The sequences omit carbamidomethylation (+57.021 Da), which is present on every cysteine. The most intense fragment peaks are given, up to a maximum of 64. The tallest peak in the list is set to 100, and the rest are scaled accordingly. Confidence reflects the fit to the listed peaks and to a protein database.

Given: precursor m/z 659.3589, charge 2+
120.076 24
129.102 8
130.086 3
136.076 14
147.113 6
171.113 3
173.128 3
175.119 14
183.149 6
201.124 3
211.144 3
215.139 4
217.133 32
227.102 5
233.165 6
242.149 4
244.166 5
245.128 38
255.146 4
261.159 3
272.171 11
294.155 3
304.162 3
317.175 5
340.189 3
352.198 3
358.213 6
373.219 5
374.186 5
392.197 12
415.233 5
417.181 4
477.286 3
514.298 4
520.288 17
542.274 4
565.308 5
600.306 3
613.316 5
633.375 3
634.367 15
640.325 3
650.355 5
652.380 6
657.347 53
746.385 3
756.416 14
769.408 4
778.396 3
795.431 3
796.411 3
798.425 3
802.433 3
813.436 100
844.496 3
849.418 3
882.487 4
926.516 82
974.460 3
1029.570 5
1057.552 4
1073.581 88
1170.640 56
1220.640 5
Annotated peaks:
m/z 175.12: y1
m/z 272.17: y2
m/z 373.22: y3
m/z 520.29: y4
m/z 657.35: y5
m/z 756.42: y6
m/z 813.44: y7
m/z 926.52: y8
m/z 1073.58: y9
m/z 1170.64: y10
m/z 245.13: b2
m/z 392.20: b3
m/z 798.43: b7
m/z 255.15: y2-17
m/z 640.33: y5-17
m/z 795.43: y7-18
m/z 796.41: y7-17
m/z 374.19: b3-18
m/z 217.13: a2
m/z 650.36: prec-18^2
m/z 171.11: int. LG
m/z 233.17: int. FL-28
m/z 261.16: int. FL
m/z 294.16: int. GVH
m/z 358.21: int. PFL
m/z 415.23: int. PFLG
First choice: FPFLGVHFTPR 0.99
Modifications: none; Formula: C66H92N16O13; Calculated mass: 1316.7030 Da; Precursor error: +0.2 ppm; Matched intensity: 75%; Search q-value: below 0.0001; Source protein: L-2-hydroxyglutarate dehydrogenase, mitochondrial (g.32141, A0A1B6GLC0); Position in protein: 301-311; Observed mass: 1316.703 Da; Order not shown by the fragments: none

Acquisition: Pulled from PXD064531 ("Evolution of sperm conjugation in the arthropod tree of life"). Experimental condition: organism: Cuerna striata; material: spermatostyles (pooled from several males); extract: SDS-PAGE gel slice, in-gel tryptic digest; fraction: gel slice 2. Cleaved with trypsin. Spectrometer: Orbitrap Fusion Lumos.